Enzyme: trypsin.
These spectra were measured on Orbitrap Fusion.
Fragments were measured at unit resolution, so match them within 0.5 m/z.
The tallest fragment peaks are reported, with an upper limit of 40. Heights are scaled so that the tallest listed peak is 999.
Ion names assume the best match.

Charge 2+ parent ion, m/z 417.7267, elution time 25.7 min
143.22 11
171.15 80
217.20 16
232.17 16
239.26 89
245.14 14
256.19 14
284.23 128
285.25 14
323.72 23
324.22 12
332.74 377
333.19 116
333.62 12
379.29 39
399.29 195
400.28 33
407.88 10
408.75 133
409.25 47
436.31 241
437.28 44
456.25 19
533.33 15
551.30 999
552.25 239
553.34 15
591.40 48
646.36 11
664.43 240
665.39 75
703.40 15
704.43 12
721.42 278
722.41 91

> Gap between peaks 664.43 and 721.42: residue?
With a residue mass of 57.02, glycine (G) matches the gap of 56.99.

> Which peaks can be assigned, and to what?
y5 664.43
y5^2 332.74
y6 721.42
b2 171.15
y5-18^2 323.72
precursor-18^2 408.75
y5 M+1 665.39
y6 M+1 722.41

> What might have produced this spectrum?
* IGNLFDR (confidence 0.90)

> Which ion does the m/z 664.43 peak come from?
The ion y5 accounts for m/z 664.43: the last 5 residues (NLFDR), charge 1+.

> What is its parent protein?
Fido domain-containing protein (BLONGUMMC1_02102, A0A564S594, Bifidobacterium longum), residues 101 to 107.